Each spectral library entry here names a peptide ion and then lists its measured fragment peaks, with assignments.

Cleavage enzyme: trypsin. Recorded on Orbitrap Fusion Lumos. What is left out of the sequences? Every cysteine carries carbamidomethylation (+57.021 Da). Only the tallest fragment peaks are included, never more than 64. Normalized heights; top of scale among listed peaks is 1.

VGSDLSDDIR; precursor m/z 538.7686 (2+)
977.455 0.927 y9+
920.434 0.398 y8+
912.442 0.209
905.496 0.219
878.395 0.213
860.412 0.644
848.464 0.741
835.413 0.128
833.403 0.295 y7+
825.411 0.244
805.424 0.143
784.458 0.453
746.380 0.131
745.389 0.295
741.426 0.138
735.372 0.895
718.374 0.394 y6+
678.343 0.203
676.383 0.131
671.373 0.433
664.336 0.505
631.347 0.133
630.358 0.244
605.291 0.693 y5+
600.339 0.188
577.297 0.157
563.297 0.308
518.262 0.267 y4+
517.285 0.488
499.299 0.189
424.732 0.130
404.216 0.130
402.247 0.171
395.228 0.127
386.205 0.161 y3-NH3+
332.164 0.155
324.192 0.260
288.204 0.951 y2+
244.166 0.719
229.119 0.390
228.135 0.161
223.108 0.173
217.136 0.126
217.082 0.192
216.098 0.147
215.139 0.158
211.108 0.191
201.124 1.000
199.071 0.179
189.087 0.504
185.129 0.142
183.113 0.372
175.119 0.479 y1+
173.092 0.135
171.150 0.198
171.113 0.188
157.097 0.306 b2+
147.113 0.299
144.066 0.281
143.118 0.443
143.082 0.164
136.076 0.461
129.102 0.473 a2+
120.081 0.299
Est. probability: 99%

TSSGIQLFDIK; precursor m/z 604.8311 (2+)
1107.600 0.184 y10+
1020.575 1.000 y9+
933.541 0.512 y8+
879.457 0.109
876.517 0.210 y7+
874.474 0.073
763.436 0.732 y6+
761.381 0.148
746.409 0.447 y6-NH3+
745.421 0.192 y6-H2O+
646.359 0.095
635.377 0.542 y5+
628.346 0.107
586.322 0.072
529.229 0.076
522.294 0.502 y4+
504.247 0.245 internal QLFD
499.289 0.118
487.215 0.070
486.236 0.127
461.277 0.069
446.228 0.067 b5+
418.230 0.133 a5+
386.206 0.088 internal SGIQ
376.189 0.147 internal LFD
375.224 0.281 y3+
368.194 0.069
333.141 0.150 b4+
315.132 0.195 b4-H2O+
299.173 0.119 internal GIQ
297.122 0.104
270.109 0.076
263.103 0.091 internal FD
260.198 0.713 y2+
258.146 0.125 internal SGI
258.109 0.150 b3-H2O+
242.186 0.084 y2-H2O+
242.150 0.208 internal IQ
240.135 0.133 internal SGI-H2O
230.078 0.081
229.117 0.071 internal DI
214.083 0.075
213.087 0.079
201.124 0.296 internal DI-CO
199.181 0.066
197.129 0.083
189.087 0.532 b2+
187.145 0.070
175.119 0.204
173.128 0.078
171.113 0.078 internal GI
171.076 0.295 b2-H2O+
161.092 0.829 a2+
159.092 0.109
147.113 0.510 y1+
145.061 0.097 internal SG
143.118 0.150 internal GI-CO
143.082 0.172
136.076 0.290
130.086 0.158 y1-NH3+
129.102 0.485 y1-H2O+
120.081 0.417 imm F
116.071 0.203
110.071 0.064
Est. probability: 99%

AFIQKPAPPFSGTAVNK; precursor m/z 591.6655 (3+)
1670.120 0.135
1186.625 0.434 y12+ iso1
1185.631 0.419 y12+
1085.626 0.211
1068.537 0.720
1017.531 0.432 y10+
981.503 0.589
980.505 0.194
920.487 0.668 y9+
889.494 0.413
881.412 0.347
876.419 0.133
823.432 0.355 y8+
811.404 0.477
810.397 0.243
794.397 0.152
780.498 0.188
756.441 0.428 b7+
698.321 0.453
697.318 0.417
676.361 0.634 y7+
665.342 0.144
657.367 0.191 y13++
635.380 0.191
589.335 0.260 y6+
565.310 0.165
509.274 0.448 y10++
427.753 0.151
422.164 0.113
394.246 0.158 internal KPAP
387.203 0.120
360.230 0.120 y3+
343.234 0.220
332.200 0.153 b3+
294.181 0.150
276.168 0.211
265.121 0.159
261.157 0.396 y2+
258.146 0.254 y5-NH3++
249.161 0.162
242.150 0.298
240.134 0.497
239.151 0.277
235.110 0.143
233.165 0.147
226.121 0.113
219.113 0.720 b2+
217.134 0.158
215.139 0.272
204.134 0.108
201.124 0.400
199.182 0.198
199.145 0.116
197.128 0.235
191.118 1.000 a2+
187.145 0.173
185.165 0.182
175.119 0.387
173.129 0.500
169.134 0.250
169.097 0.130
159.092 0.126
147.113 0.382 y1+
143.118 0.135
Est. probability: 99%

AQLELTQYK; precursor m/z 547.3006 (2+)
1005.528 0.184 y8-NH3+
946.476 0.067
945.486 0.109
894.495 1.000 y7+
879.487 0.039
876.476 0.061
846.467 0.065
830.460 0.078
813.441 0.076
799.352 0.123
798.375 0.043
781.412 0.433 y6+
763.398 0.108 y6-H2O+
751.400 0.039
703.391 0.057
702.406 0.144
652.369 0.360 y5+
638.317 0.075
589.323 0.174
585.326 0.039
539.286 0.235 y4+
502.777 0.123 y8-H2O++
476.239 0.172
444.296 0.043
439.257 0.045
438.237 0.094 y3+
425.205 0.048 b4-NH3+
421.213 0.079 y3-NH3+
420.226 0.060 y3-H2O+
405.200 0.052
391.164 0.074
387.190 0.043
343.199 0.050 internal LTQ
313.188 0.102 b3+
310.178 0.154 y2+
276.157 0.085
267.151 0.145
263.104 0.082
262.143 0.045
258.147 0.073
244.094 0.043
243.135 0.105 internal LE
235.109 0.123
230.114 0.065 internal TQ
217.098 0.062
215.140 0.086 internal LT
214.155 0.048
214.119 0.091
201.124 0.047
200.104 0.731 b2+
197.129 0.060 internal LT-H2O
187.145 0.050 internal LT-CO
185.166 0.073
183.077 0.384 b2-NH3+
175.120 0.075
173.129 0.114
172.109 0.044 a2+
166.051 0.094
155.082 0.051
147.113 0.147 y1+
136.076 0.121 imm Y
130.087 0.068 y1-NH3+
129.103 0.201 y1-H2O+
120.081 0.660
Est. probability: 99%

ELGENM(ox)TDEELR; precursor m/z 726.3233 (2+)
1209.503 0.488 y10+
1203.617 0.243
1145.513 0.511 y10-CH4SO+
1023.444 0.352 y8+
996.194 0.189
960.455 0.415
959.444 0.271 y8-CH4SO+
909.394 0.333 y7+
854.407 0.205
845.396 0.331 y7-CH4SO+
762.362 0.789 y6+
744.360 0.216 y6-H2O+
661.322 0.583 y5+
623.756 0.176
546.291 0.418 y4+
512.224 0.167 y8++
417.242 0.182 y3+
300.060 0.210
288.204 0.482 y2+
243.138 0.184 b2+
235.136 0.212
225.123 0.366 b2-H2O+
222.498 0.170
215.139 1.000 a2+
197.128 0.330
187.144 0.473
187.071 0.415 internal GE
178.307 0.319
175.119 0.623 y1+
152.833 0.141
147.113 0.168
136.077 0.149
129.102 0.176
Est. probability: 99%

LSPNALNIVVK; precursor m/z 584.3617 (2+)
1054.623 0.033 y10+
967.597 0.319 y9+
954.463 0.051
925.557 0.043
870.544 0.534 y8+
853.512 0.078 y8-NH3+
849.466 0.037
821.490 0.042
797.491 0.509
756.500 0.394 y7+
722.419 0.065
705.396 0.063
700.435 0.037
685.463 0.205 y6+
609.338 0.181
592.311 0.076
587.353 0.089
572.379 0.165 y5+
527.816 0.055 y10++
516.317 0.056
512.281 0.052
510.271 0.057 internal PNALN
506.271 0.034
493.241 0.054
484.302 1.000 y9++
475.789 0.167 y9-NH3++
458.333 0.060 y4+
454.273 0.042
398.244 0.048
396.221 0.036
359.266 0.068
353.183 0.040
351.203 0.058
331.199 0.040
327.204 0.047 internal NIV
288.203 0.045
283.141 0.143 internal PNA
246.182 0.141 y2+
243.135 0.038
242.150 0.040
233.132 0.037
229.119 0.060
225.124 0.062
215.139 0.110
213.160 0.058 internal IV
212.103 0.258 internal PN
201.123 0.259 b2+
197.128 0.091
186.088 0.039 internal NA
185.164 0.114 internal IV-CO
185.092 0.033 internal SP
184.108 0.056 internal PN-CO
183.149 0.048
175.119 0.088
173.128 0.184 a2+
167.082 0.056 internal SP-H2O
157.097 0.037 internal SP-CO
155.117 0.037
147.113 0.183 y1+
136.075 0.110
133.061 0.040
130.086 0.063 y1-NH3+
129.102 0.166 y1-H2O+
120.080 0.171
Est. probability: 98%